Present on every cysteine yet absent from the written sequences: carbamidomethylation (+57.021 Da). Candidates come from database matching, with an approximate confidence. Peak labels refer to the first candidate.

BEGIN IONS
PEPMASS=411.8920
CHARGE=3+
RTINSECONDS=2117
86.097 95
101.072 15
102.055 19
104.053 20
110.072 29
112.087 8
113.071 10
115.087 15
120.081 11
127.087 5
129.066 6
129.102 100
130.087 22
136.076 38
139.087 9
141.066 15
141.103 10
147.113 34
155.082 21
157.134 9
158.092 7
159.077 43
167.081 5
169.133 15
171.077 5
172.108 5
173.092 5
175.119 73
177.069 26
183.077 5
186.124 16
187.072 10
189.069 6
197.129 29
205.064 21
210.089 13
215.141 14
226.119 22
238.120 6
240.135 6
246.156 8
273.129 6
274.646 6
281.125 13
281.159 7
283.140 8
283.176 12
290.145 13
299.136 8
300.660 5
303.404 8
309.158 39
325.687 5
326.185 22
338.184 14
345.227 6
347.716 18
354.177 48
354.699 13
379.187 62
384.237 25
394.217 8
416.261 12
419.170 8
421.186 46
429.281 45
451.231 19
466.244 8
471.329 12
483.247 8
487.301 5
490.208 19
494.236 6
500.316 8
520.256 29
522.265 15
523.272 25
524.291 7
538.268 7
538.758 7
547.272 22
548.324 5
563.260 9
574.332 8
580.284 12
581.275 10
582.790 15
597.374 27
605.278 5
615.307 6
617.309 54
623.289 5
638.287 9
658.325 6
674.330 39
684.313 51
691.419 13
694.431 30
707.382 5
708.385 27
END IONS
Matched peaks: 129.102 (y1-18), 130.087 (y1-17), 147.113 (y1), 159.077 (a2), 187.072 (b2), 215.141 (y4(2+)), 347.716 (y7(2+)), 429.281 (y4), 500.316 (y5), 524.291 (y12(2+)), 597.374 (y6), 694.431 (y7)
Ranked matches:
- DAPGAGAPPAPGKK | 90%
Modified residues: none
Formula: C54H88N16O17
Matched intensity: 20%
Cleavages seen: 6 of 13
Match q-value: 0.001

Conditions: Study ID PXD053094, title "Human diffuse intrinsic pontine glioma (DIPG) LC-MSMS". The sample analysed here came from Homo sapiens. The protease here was trypsin. Peptides were fragmented with HCD and the spectra were recorded on Q Exactive HF.